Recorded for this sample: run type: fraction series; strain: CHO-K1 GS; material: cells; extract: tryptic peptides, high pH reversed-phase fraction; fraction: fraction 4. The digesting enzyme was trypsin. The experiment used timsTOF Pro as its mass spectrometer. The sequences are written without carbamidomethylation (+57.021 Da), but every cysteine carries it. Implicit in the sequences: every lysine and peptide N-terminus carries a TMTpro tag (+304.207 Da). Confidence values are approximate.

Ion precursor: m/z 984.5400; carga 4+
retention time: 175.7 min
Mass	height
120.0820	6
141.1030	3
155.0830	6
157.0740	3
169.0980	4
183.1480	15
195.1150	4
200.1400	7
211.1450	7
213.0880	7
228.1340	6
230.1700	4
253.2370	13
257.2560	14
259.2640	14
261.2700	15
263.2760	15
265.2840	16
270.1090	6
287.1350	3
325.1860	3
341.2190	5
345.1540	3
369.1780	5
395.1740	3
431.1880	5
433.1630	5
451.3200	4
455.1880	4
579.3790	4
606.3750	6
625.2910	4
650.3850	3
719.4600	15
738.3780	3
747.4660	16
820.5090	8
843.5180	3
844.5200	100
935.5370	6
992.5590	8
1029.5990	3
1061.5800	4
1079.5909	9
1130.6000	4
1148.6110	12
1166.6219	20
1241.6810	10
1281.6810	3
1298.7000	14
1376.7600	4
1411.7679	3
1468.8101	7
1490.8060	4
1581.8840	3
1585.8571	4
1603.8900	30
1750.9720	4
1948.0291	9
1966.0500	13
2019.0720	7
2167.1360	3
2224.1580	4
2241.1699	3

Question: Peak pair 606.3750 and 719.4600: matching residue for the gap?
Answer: Subtraction gives 113.0850, which matches the residue mass of leucine or isoleucine (L/I) (113.0841).

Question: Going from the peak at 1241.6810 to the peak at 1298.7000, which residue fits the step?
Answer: The distance between the peaks is 57.0190, which fits the residue mass of glycine (G), 57.0215.

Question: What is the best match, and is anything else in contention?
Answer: STLITDGSSPINLFNTAFGLLGLGPDGQPPAQK (99%)

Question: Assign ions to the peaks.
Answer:
120.0820	imm(F)
141.1030	int PA-CO
155.0830	int GP
169.0980	int PA
183.1480	int PI-CO
200.1400	int IN-CO
211.1450	int PI
213.0880	int PD
228.1340	int IN
270.1090	int GPD
287.1350	int NTA
325.1860	int PIN
341.2190	int INL
451.3200	y1
579.3790	y2
606.3750	b3
719.4600	b4
747.4660	y4
820.5090	b5
844.5200	y5
935.5370	b6
992.5590	b7
1029.5990	y7
1061.5800	b8-H2O
1079.5909	b8
1148.6110	b9-H2O
1166.6219	b9
1241.6810	y9
1281.6810	y10-NH3
1298.7000	y10
1376.7600	b11
1468.8101	y12
1490.8060	b12
1581.8840	y13
1603.8900	b13
1948.0291	b16-H2O
1966.0500	b16
2019.0720	b17-H2O
2167.1360	b18-NH3
2224.1580	b19-NH3
2241.1699	b19

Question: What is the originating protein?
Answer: Major vault protein (H671_3g9035, A0A061IB55), residues 845 to 877 (not unique: other genes encoding it, 1).